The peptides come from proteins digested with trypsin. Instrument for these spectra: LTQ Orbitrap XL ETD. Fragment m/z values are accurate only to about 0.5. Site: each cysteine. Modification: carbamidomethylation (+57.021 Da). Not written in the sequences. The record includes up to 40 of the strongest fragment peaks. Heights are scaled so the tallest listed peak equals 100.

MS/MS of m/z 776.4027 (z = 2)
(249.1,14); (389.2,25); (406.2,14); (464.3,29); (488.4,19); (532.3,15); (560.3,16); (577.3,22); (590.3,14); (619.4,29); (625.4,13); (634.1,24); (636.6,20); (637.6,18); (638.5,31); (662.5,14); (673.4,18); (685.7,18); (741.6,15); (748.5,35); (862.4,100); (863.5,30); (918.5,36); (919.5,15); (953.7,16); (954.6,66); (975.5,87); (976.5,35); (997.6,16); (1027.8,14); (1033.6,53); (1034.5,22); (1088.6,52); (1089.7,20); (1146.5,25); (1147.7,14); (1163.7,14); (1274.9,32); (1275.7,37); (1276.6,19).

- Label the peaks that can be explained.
  y3 = 389.2 | y5 = 619.4 | y6 = 748.5 | y7 = 862.4 | y8 = 975.5 | y9 = 1088.6 | y10 = 1274.9 | b3 = 464.3 | b4 = 577.3 | b9 = 1163.7 | b4-NH3 = 560.3 | b5-NH3 = 673.4 | b9-NH3 = 1146.5 | y4 or y8++ = 488.4 | y7 isotope = 863.5 | y8 isotope = 976.5 | y9 isotope = 1089.7 | b9-NH3 isotope = 1147.7

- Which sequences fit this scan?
  YNWLLNEMVLTR (0.99)

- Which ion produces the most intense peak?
  m/z 862.4 is assigned as y7, that is, the last 7 residues (NEMVLTR), charge 1+.